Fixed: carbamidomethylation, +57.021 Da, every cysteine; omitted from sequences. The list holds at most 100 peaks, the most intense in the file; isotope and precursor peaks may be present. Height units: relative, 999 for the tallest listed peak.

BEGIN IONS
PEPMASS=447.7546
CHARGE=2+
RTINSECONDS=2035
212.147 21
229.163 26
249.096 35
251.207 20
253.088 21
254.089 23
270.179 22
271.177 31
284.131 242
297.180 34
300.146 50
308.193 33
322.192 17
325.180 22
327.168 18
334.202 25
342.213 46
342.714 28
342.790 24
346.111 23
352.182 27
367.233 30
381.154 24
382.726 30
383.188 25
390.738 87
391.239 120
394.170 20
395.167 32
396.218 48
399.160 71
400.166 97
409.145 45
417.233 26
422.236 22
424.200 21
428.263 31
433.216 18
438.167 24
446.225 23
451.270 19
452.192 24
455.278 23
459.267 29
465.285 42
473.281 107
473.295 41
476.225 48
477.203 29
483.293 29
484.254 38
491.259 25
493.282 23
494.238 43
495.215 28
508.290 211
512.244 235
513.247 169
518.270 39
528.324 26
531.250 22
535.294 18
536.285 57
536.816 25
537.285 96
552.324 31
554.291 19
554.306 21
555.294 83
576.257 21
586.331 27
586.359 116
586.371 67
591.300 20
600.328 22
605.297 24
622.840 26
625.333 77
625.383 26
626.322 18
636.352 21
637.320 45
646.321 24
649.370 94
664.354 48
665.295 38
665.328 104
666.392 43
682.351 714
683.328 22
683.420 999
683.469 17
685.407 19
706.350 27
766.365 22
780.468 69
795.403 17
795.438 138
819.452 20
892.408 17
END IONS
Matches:
1. VLGLLDHQ (prob. 99%)
Chemical formula: C40H67N11O12 | Mass error: -2.7 ppm | Intensity explained: 31% | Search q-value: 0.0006 | From protein: Acyl-CoA dehydrogenase (CCNA_02128, A0A0H3CB66) | Protein positions: 394-401 | Order not fixed by the main ion series: H7-Q8
Matched peaks:
m/z 270.18: b3
m/z 284.13: y2
m/z 381.15: y3-H2O
m/z 399.16: y3
m/z 494.24: y4-H2O
m/z 495.22: y4-NH3
m/z 512.24: y4
m/z 513.25: y4 M+1
m/z 625.33: y5
m/z 664.35: y6-H2O
m/z 665.33: y6-NH3
m/z 682.35: y6
m/z 795.44: y7
Probably mixed in: LPPLNALR, 2+, precursor 447.28. Ions: b3 308.19, y4 473.28, y6 683.42, y7 780.47

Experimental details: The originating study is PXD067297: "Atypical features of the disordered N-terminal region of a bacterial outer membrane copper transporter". The sample analysed here came from Caulobacter vibrioides NA1000. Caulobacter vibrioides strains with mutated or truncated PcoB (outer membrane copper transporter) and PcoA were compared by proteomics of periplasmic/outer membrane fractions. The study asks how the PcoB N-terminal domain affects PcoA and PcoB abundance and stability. Conditions of this sample: strain: NA1000; medium: PYE. Proteins were proteolysed with trypsin. The mass spectrometer was timsTOF Pro.